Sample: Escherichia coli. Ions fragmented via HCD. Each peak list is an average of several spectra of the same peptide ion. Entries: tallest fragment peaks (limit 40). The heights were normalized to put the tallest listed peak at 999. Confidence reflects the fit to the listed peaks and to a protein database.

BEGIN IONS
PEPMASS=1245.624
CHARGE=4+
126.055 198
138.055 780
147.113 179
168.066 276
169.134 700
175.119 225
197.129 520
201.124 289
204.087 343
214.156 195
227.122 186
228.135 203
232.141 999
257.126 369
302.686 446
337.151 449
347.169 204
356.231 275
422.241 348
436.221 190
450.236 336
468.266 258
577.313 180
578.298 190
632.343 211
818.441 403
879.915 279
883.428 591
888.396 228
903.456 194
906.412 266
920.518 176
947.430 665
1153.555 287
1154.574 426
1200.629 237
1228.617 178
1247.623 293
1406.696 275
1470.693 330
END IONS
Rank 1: MGTTSTAQQPQIQPVQQPQIQATQQPQIQPVQPVAQQPVQM(ox)EN(deam)GR
Confidence in the match: 0.60
Other contenders: something else (0.40)
Ion assignments: 175.119: y1 | 232.141: y2 | 347.169: y3 | 947.430: y8 | 1470.693: y13 | 906.412: b9 | 883.428: y8-CH4SO | 1406.696: y13-CH4SO | 888.396: b9-H2O | 422.241: int. PVQP